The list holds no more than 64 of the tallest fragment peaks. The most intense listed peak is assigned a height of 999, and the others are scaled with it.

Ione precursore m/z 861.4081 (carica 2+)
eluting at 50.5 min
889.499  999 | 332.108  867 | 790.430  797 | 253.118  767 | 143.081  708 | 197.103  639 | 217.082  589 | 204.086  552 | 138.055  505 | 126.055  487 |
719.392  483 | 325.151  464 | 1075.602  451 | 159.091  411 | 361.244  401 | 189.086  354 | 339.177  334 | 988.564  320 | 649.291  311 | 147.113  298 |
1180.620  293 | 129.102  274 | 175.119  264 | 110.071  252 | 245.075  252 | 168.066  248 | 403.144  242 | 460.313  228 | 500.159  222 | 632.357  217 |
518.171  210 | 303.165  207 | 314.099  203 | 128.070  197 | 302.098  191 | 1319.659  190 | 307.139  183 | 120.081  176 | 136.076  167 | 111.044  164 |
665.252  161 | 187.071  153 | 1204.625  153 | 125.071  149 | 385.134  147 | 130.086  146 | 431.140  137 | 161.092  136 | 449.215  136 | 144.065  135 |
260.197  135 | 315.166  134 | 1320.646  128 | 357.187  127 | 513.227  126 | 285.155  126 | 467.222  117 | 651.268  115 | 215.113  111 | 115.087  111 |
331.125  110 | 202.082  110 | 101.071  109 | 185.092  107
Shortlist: {"SEDADESVVASGDVTIK": "99%"}
Mods: none | Elemental formula: C70H116N18O32 | Calculated mass: 1720.8003 Da | Backbone bonds with an ion: 14 of 16 | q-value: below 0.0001 | Neutral mass: 1720.802 Da | Order not fixed by the main ion series: S1-E2, G12-D13
Fragment matches:
mz,ion
147.11,y1
260.20,y2
361.24,y3
460.31,y4
632.36,y6
719.39,y7
790.43,y8
889.50,y9
988.56,y10
1075.60,y11
1319.66,y13
217.08,b2
332.11,b3
403.14,b4
518.17,b5
129.10,y1-H2O
130.09,y1-NH3
314.10,b3-H2O
385.13,b4-H2O
500.16,b5-H2O
189.09,a2
187.07,DA internal
245.08,ED internal
302.10,DAD internal
315.17,VASG internal
331.13,ASGD internal
431.14,EDAD internal

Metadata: Organism: Drosophila melanogaster. Protein cleavage by trypsin. Fragmentation by HCD; spectra measured on Q Exactive.